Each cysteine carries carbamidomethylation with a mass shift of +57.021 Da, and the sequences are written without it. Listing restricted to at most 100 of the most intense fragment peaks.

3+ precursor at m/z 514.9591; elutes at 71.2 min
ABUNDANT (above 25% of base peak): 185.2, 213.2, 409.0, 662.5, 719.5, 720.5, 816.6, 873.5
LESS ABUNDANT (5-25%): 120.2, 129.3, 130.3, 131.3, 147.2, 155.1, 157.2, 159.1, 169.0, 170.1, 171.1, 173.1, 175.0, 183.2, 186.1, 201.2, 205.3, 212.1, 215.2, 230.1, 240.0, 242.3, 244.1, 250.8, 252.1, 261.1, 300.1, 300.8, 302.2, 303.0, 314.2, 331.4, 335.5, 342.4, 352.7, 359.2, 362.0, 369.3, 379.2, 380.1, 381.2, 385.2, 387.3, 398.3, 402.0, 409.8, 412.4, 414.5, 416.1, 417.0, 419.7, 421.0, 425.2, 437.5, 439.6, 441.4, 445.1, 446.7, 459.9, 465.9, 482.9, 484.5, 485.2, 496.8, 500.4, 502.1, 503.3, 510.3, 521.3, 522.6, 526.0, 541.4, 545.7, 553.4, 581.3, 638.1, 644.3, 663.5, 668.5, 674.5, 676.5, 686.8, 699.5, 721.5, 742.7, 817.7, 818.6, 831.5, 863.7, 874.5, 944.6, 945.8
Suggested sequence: IVEASVAGPGFINLR
ID confidence: 99%
Elemental formula: C70H115N19O20
Calculated monoisotopic mass: 1541.8566 Da
Intensity explained: 40%
Protein match: Arginine--tRNA ligase (argS, A9W7L3)
Residues: 79-93
Observed mass: 1541.855 Da
Peak assignments:
120.2  F immonium
157.2  y1-H2O
185.2  a2
213.2  b2
314.2  a3
409.0  y7++
437.5  y8++
441.4  b10++
500.4  b5
522.6  y10++
662.5  y5
663.5  y5 isotope
719.5  y6
720.5  y6 isotope
816.6  y7
817.7  y7 isotope
873.5  y8
874.5  y8 isotope
944.6  y9
945.8  y9 isotope

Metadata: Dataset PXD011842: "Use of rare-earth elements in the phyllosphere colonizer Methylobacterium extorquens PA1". This sample is of Methylorubrum extorquens PA1 origin. Recorded for this sample: strain: PA1; material: bacterial cells. Protease used: trypsin. For these measurements the instrument was Orbitrap Fusion and fragmentation was done by HCD. Low-resolution MS/MS; allow 0.5 m/z on fragment masses.